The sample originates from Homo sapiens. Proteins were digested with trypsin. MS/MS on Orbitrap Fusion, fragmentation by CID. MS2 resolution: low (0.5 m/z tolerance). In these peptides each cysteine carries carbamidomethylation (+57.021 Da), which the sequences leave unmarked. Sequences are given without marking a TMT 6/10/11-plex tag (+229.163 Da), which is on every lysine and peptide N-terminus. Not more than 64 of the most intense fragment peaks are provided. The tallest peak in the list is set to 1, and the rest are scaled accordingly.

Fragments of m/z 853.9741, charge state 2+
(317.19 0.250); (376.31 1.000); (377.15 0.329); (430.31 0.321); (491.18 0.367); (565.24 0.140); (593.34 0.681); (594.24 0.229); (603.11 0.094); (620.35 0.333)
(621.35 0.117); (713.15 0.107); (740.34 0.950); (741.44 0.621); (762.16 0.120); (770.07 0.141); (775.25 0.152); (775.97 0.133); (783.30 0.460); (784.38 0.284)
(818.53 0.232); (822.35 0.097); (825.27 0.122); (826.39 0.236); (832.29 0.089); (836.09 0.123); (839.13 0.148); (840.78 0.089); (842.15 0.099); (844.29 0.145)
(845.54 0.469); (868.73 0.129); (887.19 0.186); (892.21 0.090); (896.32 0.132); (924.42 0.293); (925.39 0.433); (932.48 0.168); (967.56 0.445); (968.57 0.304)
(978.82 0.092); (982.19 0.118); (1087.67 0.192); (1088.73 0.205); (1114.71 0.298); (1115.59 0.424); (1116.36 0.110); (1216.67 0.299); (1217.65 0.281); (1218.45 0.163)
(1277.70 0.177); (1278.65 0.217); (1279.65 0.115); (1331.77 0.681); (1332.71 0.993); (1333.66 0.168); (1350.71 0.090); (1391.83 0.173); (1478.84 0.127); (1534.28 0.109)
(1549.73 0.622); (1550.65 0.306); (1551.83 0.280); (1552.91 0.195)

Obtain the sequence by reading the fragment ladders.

The uncharged mass of the precursor at m/z 853.9741 (2+) is 1705.934 Da.

y ladder as read from the C-terminus, with water plus a proton (19.018) as the base:
y1 376.31: +357.29 = K(+229.16)
y2 491.18: +114.87 = D
y3 620.35: +129.17 = E
y4 783.30: +162.95 = Y
y6 967.56: +184.26 = a gap that could be A + L/I, or P + S
y7 1114.71: +147.15 = F
y8 1277.70: +162.99 = Y
Going from the last y ion to the whole peptide (MH+): 429.24 = a gap that could be A + E, or L/I + S, or T + V, after taking off the terminal +229.16

b series, reading in from the N-terminus, initial value a proton (1.007):
b1 317.19: +316.18 = S with the terminal +229.16
b2 430.31: +113.12 = L/I
b3 593.34: +163.03 = Y
b4 740.34: +147.00 = F
b6 924.42: +184.08 = a gap that could be A + L/I, or P + S
b7 1087.67: +163.25 = Y
b8 1216.67: +129.00 = E
b9 1331.77: +115.10 = D
Spacing between the final b ion and MH+ minus water: 357.16 = K(+229.16)

Combined: SLYF(184.08 Da)YEDK. These steps give only the mass of each gap. I and L are not distinguished.

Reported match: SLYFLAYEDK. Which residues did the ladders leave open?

- LA: calculated 184.121, observed 184.08
Peptide mass: 1705.933 Da (calculated).

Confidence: almost certain
Peak assignments:
376.31: y1
740.34: b4
1331.77: b9
593.34: b3
783.30: y4
967.56: y6
491.18: y2
620.35: y3
377.15: y1 13C
430.31: b2
968.57: y6 13C
1216.67: b8
1114.71: y7
924.42: b6
784.38: y4 13C
1217.65: b8 13C
317.19: b1
594.24: b3 13C
1087.67: b7
1277.70: y8
565.24: a3
621.35: y3 13C